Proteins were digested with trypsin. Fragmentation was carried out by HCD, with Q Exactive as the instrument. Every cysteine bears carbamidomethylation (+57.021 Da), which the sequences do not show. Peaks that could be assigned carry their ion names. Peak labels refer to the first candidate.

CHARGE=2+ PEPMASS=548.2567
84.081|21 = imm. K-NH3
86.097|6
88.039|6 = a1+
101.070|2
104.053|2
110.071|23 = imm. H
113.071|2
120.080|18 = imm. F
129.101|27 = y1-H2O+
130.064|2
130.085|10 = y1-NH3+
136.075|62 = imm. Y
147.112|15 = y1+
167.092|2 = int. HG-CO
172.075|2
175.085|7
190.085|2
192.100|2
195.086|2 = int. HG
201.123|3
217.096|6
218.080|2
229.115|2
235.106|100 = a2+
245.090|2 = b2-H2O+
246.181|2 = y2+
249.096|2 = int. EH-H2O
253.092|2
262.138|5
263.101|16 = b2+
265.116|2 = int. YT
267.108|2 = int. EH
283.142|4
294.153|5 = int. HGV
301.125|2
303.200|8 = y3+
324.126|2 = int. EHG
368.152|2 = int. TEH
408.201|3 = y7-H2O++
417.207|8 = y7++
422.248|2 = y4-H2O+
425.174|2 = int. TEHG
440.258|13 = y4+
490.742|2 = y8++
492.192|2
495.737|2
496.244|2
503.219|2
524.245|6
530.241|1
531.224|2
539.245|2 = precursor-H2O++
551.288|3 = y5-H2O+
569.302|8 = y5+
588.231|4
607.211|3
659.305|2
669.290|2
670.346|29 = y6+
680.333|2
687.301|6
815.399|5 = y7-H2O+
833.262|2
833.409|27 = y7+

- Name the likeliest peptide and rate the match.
  DFYTEHGVK
Confidence: 0.99
Other possibilities: none found